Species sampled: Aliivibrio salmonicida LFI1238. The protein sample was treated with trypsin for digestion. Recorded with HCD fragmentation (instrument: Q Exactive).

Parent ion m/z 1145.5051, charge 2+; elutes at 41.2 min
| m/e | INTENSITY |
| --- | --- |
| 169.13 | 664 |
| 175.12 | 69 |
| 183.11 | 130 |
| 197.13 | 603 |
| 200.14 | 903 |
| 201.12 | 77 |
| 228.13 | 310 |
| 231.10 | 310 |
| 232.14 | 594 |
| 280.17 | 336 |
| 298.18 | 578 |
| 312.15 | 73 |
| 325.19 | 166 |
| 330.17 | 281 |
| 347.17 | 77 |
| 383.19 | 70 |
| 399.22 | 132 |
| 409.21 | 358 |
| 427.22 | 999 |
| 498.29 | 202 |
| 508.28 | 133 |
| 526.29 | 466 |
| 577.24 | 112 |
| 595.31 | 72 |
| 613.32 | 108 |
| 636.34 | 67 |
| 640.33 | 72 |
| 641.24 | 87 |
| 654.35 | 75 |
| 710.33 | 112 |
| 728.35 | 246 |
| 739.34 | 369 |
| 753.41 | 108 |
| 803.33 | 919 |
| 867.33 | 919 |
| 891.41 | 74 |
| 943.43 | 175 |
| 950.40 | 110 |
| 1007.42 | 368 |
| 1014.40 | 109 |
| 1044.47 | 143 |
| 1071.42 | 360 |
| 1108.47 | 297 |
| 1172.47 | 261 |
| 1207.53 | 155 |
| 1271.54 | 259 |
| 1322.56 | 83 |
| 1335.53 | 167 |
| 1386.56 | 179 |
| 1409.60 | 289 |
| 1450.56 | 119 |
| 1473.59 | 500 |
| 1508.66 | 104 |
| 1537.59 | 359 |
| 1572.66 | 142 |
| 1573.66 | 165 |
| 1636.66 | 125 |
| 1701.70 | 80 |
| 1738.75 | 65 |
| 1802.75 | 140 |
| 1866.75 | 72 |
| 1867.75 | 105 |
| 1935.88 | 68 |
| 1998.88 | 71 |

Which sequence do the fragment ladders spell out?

Given a precursor m/z of 1145.5051 and a charge of 2+, the neutral mass equals 2288.996 Da.

In the y series, reading runs from the C-terminus and begins at water plus a proton (19.018):
y1 175.12: +156.10 = R
y2 232.14: +57.02 = G
y3 347.17: +115.03 = D
y5 641.24: +294.07 = a mass that would fit M(+15.99) + M(+15.99)
y7 867.33: +226.09 = maybe E + P; order not shown
y8 1014.40: +147.07 = F
y9 1071.42: +57.02 = G
y10 1172.47: +101.05 = T
y11 1335.53: +163.06 = Y
y12 1450.56: +115.03 = D
y13 1537.59: +87.03 = S
y14 1636.66: +99.07 = V
y16 1866.75: +230.09 = maybe E + T, or M + V; order not shown
Step from the last y ion to MH+: 423.25 = an unassigned stretch

Reading the b ions from the N-terminus, with a proton (1.007) as the start:
b2 228.13: +227.12 = maybe A + R, or L/I + N, or Q + V; order not shown
b3 325.19: +97.06 = P
b? 654.35: +329.16 = an unassigned stretch
b? 753.41: +99.06 = V

The complement of y 1866.75 lies 99.07 from b 325.19: V

These steps get as far as [227.12 Da]PV[230.09 Da]VSDYTGF[226.09 Da][294.07 Da]DGR, leaving the gaps open.

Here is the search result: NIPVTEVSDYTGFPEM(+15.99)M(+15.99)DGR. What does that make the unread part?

Gap 227.12 -> NI (227.127)
Gap 230.09 -> TE (230.090)
Gap 226.09 -> PE (226.095)
Gap 294.07 -> M(+15.99)M(+15.99) (294.071)
Whole peptide: calculated 2288.993 Da, measured 2288.996.

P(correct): 99%
Peaks accounted for: y1 (175.12); a2 (200.14); b2 (228.13); y2 (232.14); internal PVT-H2O (280.17); internal PVT (298.18); internal VTE-H2O (312.15); b3 (325.19); internal VTE (330.17); y3 (347.17); internal PVTE (427.22); b5-NH3 (508.28); internal PVTEV (526.29); y5-CH4SO (577.24); internal PVTEVS (613.32); b6-H2O (636.34); y5 (641.24); b6 (654.35); b7 (753.41); y7-CH4SO (803.33); y7 (867.33); y8-CH4SO (950.40); y9-CH4SO (1007.42); y8 (1014.40); y9 (1071.42); y10-CH4SO (1108.47); y10 (1172.47); y11-CH4SO (1271.54); y11 (1335.53); y12-CH4SO (1386.56); y12 (1450.56); y13-CH4SO (1473.59); y13 (1537.59); y14-CH4SO (1572.66); y14-CH4SO 13C (1573.66); y14 (1636.66); y15-CH4SO (1701.70); y16-CH4SO (1802.75); y16 (1866.75); y16 13C (1867.75); y18-CH4SO (1998.88)